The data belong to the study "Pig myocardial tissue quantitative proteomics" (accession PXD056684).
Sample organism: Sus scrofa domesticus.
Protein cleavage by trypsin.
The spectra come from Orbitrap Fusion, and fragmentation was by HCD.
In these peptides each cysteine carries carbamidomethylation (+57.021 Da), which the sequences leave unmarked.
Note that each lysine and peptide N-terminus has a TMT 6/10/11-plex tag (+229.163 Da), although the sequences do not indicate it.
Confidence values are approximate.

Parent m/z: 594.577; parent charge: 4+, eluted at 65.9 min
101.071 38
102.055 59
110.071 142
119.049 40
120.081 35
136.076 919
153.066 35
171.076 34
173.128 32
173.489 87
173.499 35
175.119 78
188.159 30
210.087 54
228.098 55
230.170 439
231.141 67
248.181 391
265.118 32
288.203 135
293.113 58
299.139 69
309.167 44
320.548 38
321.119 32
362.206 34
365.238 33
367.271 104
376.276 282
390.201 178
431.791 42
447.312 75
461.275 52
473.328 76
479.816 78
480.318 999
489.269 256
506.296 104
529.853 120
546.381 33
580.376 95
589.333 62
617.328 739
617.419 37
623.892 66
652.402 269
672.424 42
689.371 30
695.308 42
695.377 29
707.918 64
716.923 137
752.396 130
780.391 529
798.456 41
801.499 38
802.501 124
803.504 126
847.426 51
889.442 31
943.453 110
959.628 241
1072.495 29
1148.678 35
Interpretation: CVQYYEGSTVPEKK (secure, 99%)
Molecular formula: C98[13C]12H174N21[15N]3O31S
Backbone bonds with an ion: 13 of 13
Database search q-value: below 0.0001
Measured neutral mass: 2374.279 Da
Order not fixed by the main ion series: none
Peaks accounted for: 101.071 = imm(Q), 102.055 = imm(E), 136.076 = imm(Y), 230.170 = intact tag, 265.118 = int(YE-CO), 293.113 = int(YE), 320.548 = y4^3, 362.206 = a1, 367.271 = y2^2, 376.276 = y1, 390.201 = b1, 431.791 = y3^2, 461.275 = a2, 480.318 = y4^2, 489.269 = b2, 529.853 = y5^2, 580.376 = y6^2, 589.333 = a3, 617.328 = b3, 623.892 = y7^2, 652.402 = y8^2, 707.918 = y9-H2O^2, 716.923 = y9^2, 752.396 = a4, 780.391 = b4, 798.456 = y10^2, 943.453 = b5, 959.628 = y4, 1072.495 = b6